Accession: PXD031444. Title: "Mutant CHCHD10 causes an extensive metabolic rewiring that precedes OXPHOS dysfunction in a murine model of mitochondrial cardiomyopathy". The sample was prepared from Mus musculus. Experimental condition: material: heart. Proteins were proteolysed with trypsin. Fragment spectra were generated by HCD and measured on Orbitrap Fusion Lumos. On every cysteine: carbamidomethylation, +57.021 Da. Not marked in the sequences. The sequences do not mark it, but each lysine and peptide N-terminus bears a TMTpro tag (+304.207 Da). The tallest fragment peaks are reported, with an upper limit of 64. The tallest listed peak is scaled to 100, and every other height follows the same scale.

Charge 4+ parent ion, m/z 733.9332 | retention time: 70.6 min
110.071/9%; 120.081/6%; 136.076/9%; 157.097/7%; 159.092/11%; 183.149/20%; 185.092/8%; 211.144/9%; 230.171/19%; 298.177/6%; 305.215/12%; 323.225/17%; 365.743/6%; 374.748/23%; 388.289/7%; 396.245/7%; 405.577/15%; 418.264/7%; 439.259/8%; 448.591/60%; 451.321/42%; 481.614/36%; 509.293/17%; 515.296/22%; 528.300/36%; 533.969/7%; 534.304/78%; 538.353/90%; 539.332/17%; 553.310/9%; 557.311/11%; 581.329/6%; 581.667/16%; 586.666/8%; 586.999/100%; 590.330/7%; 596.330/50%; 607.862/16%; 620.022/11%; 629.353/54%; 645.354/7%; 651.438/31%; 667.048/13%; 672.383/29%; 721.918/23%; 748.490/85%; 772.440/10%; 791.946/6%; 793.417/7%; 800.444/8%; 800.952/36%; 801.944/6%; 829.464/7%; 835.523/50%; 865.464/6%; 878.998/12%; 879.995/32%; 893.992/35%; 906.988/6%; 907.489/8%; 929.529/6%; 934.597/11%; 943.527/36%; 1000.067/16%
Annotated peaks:
110.071  imm H
157.097  internal SP-CO
159.092  imm W
183.149  internal PL-CO
185.092  internal SP
211.144  internal PL
298.177  internal SPL
305.215  whole tag
365.743  y4-H2O++
374.748  y4++
405.577  b6+++
418.264  y5++
448.591  b7+++
451.321  y1+
481.614  b8+++
515.296  b9+++
534.304  b10+++
538.353  y2+
539.332  b5++
596.330  b11+++
607.862  b6++
629.353  b12+++
645.354  b4+
651.438  y3+
667.048  b13+++
672.383  b7++
721.918  b8++
748.490  y4+
772.440  b9++
791.946  b10-H2O++
800.952  b10++
835.523  y5+
893.992  b11++
934.597  y6+
943.527  b12++
1000.067  b13++
Top candidate: GGPEKHEVTGWVLVSPLSK, probability 0.99
Mods: only the fixed ones
Molecular formula: C116[13C]21H221N27[15N]6O36
Error: +1.1 ppm
Intensity explained: 71%
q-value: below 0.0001
Source protein: Insulin-like growth factor-binding protein 7 (Igfbp7, Q61581)
Protein positions: 221-239
Measured neutral mass: 2931.704 Da
Residues the ladder does not order: G1-E4